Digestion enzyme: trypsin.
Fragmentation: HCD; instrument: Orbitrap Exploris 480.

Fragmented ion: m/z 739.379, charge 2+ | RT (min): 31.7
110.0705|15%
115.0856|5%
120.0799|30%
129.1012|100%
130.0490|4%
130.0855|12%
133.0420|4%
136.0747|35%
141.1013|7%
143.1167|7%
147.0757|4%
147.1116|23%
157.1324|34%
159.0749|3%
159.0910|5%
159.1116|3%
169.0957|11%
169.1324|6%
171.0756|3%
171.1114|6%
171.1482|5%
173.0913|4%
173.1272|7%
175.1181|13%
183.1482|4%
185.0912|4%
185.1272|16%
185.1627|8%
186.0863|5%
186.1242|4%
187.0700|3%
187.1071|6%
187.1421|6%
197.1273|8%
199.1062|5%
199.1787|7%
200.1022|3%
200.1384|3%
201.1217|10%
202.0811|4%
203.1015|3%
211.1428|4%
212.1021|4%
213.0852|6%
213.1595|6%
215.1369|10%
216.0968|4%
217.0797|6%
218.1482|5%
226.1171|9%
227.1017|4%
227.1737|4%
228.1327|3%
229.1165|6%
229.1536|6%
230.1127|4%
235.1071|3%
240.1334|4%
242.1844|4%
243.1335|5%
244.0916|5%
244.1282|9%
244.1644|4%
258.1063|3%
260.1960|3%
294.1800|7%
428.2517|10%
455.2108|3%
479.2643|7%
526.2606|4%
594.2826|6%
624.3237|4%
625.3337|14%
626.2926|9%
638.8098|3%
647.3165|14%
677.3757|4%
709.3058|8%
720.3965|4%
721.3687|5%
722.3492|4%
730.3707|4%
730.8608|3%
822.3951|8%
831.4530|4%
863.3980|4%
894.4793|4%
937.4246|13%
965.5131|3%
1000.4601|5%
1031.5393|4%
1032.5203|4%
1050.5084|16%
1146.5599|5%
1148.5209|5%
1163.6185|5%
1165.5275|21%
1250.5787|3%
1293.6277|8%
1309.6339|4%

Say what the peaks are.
{"129.1012": "y1-H2O", "157.1324": "a2", "120.0799": "imm. F", "147.1116": "y1", "1165.5275": "y10", "1050.5084": "y9", "185.1272": "b2", "647.3165": "y11++", "937.4246": "y8", "130.0855": "y1-NH3", "428.2517": "b4", "1293.6277": "y11", "822.3951": "y7", "709.3058": "y6", "294.1800": "y2", "479.2643": "y4", "594.2826": "y5", "1148.5209": "y10-NH3", "730.3707": "p-H2O++", "638.8098": "y11-NH3++", "730.8608": "p-NH3++"}

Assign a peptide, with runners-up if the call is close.
1) AIKDIDIDDNAFK 0.99

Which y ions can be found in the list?
y1, y2, y4, y5, y6, y7, y8, y9, y10 and y11.

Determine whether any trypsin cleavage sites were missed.
Yes, 1; the enzyme did not cut after K3.

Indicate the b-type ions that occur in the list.
b2 and b4.

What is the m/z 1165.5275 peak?
Peak m/z 1165.5275 -> y10: the last 10 residues (DIDIDDNAFK), charge 1+.